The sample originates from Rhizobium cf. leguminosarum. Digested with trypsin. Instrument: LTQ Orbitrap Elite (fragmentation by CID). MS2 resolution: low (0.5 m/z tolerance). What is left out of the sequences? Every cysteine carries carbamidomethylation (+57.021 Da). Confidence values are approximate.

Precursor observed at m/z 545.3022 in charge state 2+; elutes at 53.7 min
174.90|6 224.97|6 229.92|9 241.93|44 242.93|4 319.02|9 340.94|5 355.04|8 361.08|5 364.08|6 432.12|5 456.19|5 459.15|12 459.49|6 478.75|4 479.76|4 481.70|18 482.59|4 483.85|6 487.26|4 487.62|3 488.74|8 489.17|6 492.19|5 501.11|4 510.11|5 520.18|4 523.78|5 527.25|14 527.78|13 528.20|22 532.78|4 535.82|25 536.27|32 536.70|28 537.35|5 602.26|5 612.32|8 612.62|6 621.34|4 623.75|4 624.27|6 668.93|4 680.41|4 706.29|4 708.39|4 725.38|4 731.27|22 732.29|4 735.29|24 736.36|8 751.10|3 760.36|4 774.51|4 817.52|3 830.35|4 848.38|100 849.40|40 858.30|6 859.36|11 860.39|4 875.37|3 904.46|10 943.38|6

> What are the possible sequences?
LQINTEMLK (near certain, 99%)

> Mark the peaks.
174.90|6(n/a) 224.97|6(b2-NH3) 229.92|9(n/a) 241.93|44(b2) 242.93|4(n/a) 319.02|9(n/a) 340.94|5(n/a) 355.04|8(b3) 361.08|5(n/a) 364.08|6(n/a) 432.12|5(n/a) 456.19|5(n/a) 459.15|12(n/a) 459.49|6(n/a) 478.75|4(n/a) 479.76|4(n/a) 481.70|18(n/a) 482.59|4(n/a) 483.85|6(n/a) 487.26|4(n/a) 487.62|3(n/a) 488.74|8(y8 2+) 489.17|6(n/a) 492.19|5(n/a) 501.11|4(n/a) 510.11|5(n/a) 520.18|4(y4) 523.78|5(n/a) 527.25|14(n/a) 527.78|13(n/a) 528.20|22(n/a) 532.78|4(n/a) 535.82|25(n/a) 536.27|32(precursor-H2O 2+) 536.70|28(n/a) 537.35|5(n/a) 602.26|5(n/a) 612.32|8(n/a) 612.62|6(n/a) 621.34|4(y5) 623.75|4(n/a) 624.27|6(n/a) 668.93|4(n/a) 680.41|4(n/a) 706.29|4(n/a) 708.39|4(n/a) 725.38|4(n/a) 731.27|22(n/a) 732.29|4(n/a) 735.29|24(y6) 736.36|8(y6 isotope) 751.10|3(n/a) 760.36|4(n/a) 774.51|4(n/a) 817.52|3(n/a) 830.35|4(n/a) 848.38|100(y7) 849.40|40(y7 isotope) 858.30|6(n/a) 859.36|11(n/a) 860.39|4(n/a) 875.37|3(n/a) 904.46|10(n/a) 943.38|6(b8)